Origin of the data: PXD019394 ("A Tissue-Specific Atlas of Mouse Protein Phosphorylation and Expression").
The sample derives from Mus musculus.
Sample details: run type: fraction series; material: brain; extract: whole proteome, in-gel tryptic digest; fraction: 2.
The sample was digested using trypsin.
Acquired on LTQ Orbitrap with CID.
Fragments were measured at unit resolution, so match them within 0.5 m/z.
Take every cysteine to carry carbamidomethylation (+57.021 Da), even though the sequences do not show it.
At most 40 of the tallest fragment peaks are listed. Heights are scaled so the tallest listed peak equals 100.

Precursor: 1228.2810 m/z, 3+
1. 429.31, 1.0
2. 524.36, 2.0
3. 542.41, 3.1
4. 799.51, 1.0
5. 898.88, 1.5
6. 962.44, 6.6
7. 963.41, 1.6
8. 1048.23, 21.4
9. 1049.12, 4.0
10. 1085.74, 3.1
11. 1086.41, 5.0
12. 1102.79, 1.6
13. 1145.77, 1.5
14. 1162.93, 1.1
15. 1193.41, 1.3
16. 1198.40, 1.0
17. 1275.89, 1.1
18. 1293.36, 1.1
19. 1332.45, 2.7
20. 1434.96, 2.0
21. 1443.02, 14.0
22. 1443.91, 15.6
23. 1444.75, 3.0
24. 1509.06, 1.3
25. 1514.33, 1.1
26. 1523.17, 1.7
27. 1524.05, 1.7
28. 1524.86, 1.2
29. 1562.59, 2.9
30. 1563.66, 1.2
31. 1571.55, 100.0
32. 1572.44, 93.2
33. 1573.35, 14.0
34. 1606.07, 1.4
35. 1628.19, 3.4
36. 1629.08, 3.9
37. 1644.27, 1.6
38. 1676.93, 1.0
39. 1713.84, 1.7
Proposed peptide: LSVEIPCPPPVSEADLSTDEKGEVQMEFIQLPK (60%)
Neutral mass: 3681.821 Da
Fragment matches: 542.41: b5, 962.44: y26+++, 1048.23: y28+++, 1085.74: y29+++, 1443.02: y26++, 1571.55: y28++, 1628.19: y29++